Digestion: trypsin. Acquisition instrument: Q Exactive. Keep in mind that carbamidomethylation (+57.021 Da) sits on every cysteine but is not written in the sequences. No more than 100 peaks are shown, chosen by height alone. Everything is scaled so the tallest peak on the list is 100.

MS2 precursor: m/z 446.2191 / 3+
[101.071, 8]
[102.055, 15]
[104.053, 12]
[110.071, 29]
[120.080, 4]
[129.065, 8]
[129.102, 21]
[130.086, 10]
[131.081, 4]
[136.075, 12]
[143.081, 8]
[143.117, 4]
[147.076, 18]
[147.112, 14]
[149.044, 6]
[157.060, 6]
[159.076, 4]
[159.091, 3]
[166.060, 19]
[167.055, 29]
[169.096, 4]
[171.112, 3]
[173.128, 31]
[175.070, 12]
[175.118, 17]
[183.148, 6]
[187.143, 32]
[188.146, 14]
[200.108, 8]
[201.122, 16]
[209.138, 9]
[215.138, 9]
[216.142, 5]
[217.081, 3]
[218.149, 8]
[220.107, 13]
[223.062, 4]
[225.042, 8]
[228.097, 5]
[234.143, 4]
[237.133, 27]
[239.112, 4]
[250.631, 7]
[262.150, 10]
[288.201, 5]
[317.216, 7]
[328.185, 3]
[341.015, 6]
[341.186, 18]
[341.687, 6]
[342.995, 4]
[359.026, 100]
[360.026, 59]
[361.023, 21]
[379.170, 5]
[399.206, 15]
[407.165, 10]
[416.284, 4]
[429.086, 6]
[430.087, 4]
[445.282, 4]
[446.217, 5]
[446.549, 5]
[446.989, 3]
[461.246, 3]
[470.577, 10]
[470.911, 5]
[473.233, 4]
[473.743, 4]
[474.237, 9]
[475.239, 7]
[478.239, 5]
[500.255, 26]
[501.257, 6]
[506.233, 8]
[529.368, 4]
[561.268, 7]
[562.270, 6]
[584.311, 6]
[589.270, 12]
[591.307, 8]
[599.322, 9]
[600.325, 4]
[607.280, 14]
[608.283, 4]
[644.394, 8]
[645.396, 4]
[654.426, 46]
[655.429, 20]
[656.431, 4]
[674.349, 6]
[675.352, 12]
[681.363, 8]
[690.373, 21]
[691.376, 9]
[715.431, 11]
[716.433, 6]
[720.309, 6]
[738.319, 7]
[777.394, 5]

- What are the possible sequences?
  {"[-17.0265]-QGTHVTMVTHSR": "high"}

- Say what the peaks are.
  175.118 (y1), 262.150 (y2), 399.206 (y3), 200.108 (y3^2), 500.255 (y4), 250.631 (y4^2), 599.322 (y5), 407.165 (b4), 506.233 (b5), 607.280 (b6), 738.319 (b7), 589.270 (b6-H2O), 720.309 (b7-H2O), 379.170 (a4), 478.239 (a5), 446.217 (precursor^3), 101.071 (Q immonium), 104.053 (M immonium), 110.071 (H immonium), 446.549 (precursor^3 iso1), 501.257 (y4 iso1), 600.325 (y5 iso1), 608.283 (b6 iso1)

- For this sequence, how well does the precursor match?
  With a calculated m/z of 446.2191, the error comes to +0.1 ppm.

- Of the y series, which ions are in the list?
  y1, y2, y3, y4 and y5.